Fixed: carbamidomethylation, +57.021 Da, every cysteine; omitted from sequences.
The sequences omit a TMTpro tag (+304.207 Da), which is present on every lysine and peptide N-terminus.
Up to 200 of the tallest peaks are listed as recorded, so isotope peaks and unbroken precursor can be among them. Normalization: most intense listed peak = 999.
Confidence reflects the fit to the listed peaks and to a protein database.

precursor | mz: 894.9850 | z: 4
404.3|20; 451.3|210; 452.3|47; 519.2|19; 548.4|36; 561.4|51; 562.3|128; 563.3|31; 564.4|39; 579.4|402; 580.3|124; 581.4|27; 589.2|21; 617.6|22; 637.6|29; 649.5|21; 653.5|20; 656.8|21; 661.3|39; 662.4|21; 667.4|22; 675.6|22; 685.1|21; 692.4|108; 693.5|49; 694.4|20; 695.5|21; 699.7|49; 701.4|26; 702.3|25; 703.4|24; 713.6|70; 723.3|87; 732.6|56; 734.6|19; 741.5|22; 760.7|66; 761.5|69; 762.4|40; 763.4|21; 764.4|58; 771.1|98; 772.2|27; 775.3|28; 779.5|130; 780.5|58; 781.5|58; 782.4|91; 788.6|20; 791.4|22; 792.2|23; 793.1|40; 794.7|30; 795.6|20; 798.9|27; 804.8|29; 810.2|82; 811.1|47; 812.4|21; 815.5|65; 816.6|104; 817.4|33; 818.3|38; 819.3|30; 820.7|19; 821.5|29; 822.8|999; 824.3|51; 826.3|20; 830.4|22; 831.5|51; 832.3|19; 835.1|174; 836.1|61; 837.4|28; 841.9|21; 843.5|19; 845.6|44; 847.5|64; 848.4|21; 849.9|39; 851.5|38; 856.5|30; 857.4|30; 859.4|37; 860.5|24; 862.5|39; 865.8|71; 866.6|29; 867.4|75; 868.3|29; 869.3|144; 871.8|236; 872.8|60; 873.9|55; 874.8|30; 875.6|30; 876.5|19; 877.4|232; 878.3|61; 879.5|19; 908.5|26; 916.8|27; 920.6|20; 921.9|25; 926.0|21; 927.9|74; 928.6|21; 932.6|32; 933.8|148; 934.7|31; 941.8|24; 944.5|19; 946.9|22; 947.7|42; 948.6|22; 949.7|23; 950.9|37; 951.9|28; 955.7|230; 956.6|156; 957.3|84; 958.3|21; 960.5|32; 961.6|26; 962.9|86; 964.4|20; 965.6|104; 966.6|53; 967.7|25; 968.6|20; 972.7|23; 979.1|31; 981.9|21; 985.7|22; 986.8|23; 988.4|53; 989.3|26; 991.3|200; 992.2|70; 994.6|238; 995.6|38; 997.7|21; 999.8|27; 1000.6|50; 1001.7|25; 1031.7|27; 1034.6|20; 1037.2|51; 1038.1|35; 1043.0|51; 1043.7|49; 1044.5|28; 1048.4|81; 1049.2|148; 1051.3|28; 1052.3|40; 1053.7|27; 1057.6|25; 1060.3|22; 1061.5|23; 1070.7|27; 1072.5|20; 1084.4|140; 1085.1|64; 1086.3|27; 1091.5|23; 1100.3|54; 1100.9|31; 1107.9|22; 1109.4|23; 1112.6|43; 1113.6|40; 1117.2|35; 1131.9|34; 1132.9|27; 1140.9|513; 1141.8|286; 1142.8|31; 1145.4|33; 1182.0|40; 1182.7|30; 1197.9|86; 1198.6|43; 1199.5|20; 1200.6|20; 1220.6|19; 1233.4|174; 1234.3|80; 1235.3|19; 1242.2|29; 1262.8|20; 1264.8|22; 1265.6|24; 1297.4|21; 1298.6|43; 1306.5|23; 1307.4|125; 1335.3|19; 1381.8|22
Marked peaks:
451.3,y1
579.4,y2
692.4,y3
779.5,y4
965.6,y6
1112.6,y7
562.3,b3
845.6,b6
932.6,b7
771.1,b12(2+)
835.1,b13(2+)
955.7,b15(2+)
991.3,b16(2+)
1048.4,b17(2+)
1084.4,b18(2+)
1140.9,b19(2+)
1197.9,b20(2+)
1233.4,b21(2+)
452.3,y1 M+1
563.3,b3 M+1
580.3,y2 M+1
693.5,y3 M+1
780.5,y4 M+1
966.6,y6 M+1
Best hit: SGLAIVSQHDLDQLQADAINAFGESLQK - 99%
Formula: C144[13C]14H256N38[15N]4O51
Explained intensity: 28%
Protein match: Nuclear pore complex protein Nup205 (NUP205, Q92621)
Residues: 1950-1977
Protein's organism: Homo sapiens

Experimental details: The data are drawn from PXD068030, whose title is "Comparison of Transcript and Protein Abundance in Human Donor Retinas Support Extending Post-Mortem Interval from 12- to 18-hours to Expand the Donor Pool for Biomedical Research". The sample was prepared from Homo sapiens. Sample details: material: retina (macular punch inferior to fovea); mixed in multiplex: post-mortem interval 12 h and 18 h, 7 donors; fraction: high pH fraction 31% acetonitrile. The protease used was trypsin. MS instrument: Orbitrap Eclipse | fragmentation: CID. Low-resolution MS/MS; allow 0.5 m/z on fragment masses.